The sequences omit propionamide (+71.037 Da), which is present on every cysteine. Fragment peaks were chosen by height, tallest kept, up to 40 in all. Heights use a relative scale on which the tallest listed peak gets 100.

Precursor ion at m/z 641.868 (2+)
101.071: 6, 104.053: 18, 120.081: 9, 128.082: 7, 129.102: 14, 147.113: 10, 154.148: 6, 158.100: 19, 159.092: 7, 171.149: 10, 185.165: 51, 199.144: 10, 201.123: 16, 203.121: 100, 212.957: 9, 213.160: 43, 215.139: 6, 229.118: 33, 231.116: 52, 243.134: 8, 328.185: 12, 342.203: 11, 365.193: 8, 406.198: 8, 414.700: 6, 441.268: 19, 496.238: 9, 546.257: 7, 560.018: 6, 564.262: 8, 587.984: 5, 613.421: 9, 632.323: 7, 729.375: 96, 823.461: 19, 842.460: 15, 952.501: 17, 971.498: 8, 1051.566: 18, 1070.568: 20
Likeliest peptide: IVVELPPSVN(+0.98)SK
Est. probability: 80%
Close rivals: anything else - 20%
Neutral mass: 1281.721 Da
Peak annotations: y7 729.375, a2 185.165, b2 213.160, y10 1070.568, b4 441.268, y8 842.460, y1-H2O 129.102, int VVE 328.185, int VEL 342.203, y1 147.113, int PPSVN(+0.98) 496.238, y9 971.498, y7++ 365.193, y6 632.323

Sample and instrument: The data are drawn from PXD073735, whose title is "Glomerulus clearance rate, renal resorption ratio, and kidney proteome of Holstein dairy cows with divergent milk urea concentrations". Organism: Bos taurus. Experimental condition: strain: German Holstein; material: kidney cortex and medulla; medium: total mixed ration, 15% crude protein. The digestion used trypsin. Data were collected on Q Exactive HF.